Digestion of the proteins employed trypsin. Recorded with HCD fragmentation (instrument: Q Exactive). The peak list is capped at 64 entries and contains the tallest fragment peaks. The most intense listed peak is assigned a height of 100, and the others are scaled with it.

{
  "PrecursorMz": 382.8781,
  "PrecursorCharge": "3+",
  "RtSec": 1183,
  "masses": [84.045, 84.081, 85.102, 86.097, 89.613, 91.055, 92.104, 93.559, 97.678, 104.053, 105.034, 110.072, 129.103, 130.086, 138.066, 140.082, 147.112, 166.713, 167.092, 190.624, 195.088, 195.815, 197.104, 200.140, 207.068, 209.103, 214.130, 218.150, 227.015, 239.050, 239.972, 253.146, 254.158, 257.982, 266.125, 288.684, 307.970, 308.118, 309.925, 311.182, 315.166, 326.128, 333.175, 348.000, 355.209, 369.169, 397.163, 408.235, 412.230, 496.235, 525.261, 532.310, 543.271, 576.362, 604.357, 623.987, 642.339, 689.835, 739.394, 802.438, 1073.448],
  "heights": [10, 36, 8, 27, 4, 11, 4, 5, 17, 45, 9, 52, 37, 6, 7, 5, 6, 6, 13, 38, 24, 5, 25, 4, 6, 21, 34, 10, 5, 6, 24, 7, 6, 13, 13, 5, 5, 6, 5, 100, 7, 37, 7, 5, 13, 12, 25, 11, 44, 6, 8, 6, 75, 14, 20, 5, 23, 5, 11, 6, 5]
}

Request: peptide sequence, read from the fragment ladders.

Neutral precursor mass: 1145.612 Da, from m/z 382.8781 at charge 3+.

y series, read from the C-terminus, starting from water plus a proton (19.018):
y1 147.112: +128.094 = K
y2 218.150: +71.038 = A
y3 355.209: +137.059 = H
y4 412.230: +57.021 = G
y5 543.271: +131.041 = M
y6 642.339: +99.068 = V
y7 739.394: +97.055 = P
MH+ - last y ion: 407.23 = a stretch that the mass alone does not identify

Start at 1.007 (a proton) and follow the b series from the N-terminus:
b2 214.130: +213.123 = possibly G + R, or N + V
b3 311.182: +97.052 = P
b4 408.235: +97.053 = P
b6 604.357: +196.122 = possibly P + V

Combined: <213.123>PPPVMGHAK. These steps give only the mass of each gap.

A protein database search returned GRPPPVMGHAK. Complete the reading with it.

GR accounts for the 213.123 gap (calc. 213.123).
Total: 1145.613 Da calculated, 1145.612 Da from the precursor.

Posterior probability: 0.99
Annotation: 84.08 is imm K-NH3 | 104.05 is imm M | 110.07 is imm H | 129.10 is y1-H2O | 130.09 is y1-NH3 | 147.11 is y1 | 167.09 is int GH-CO | 195.09 is int GH | 197.10 is b2-NH3 | 200.14 is y2-H2O | 209.10 is int HA | 214.13 is b2 | 218.15 is y2 | 253.15 is b5++ | 266.13 is int GHA | 311.18 is b3 | 326.13 is int MGH | 355.21 is y3 | 397.16 is int MGHA | 408.24 is b4 | 412.23 is y4 | 543.27 is y5 | 576.36 is a6 | 604.36 is b6 | 642.34 is y6 | 739.39 is y7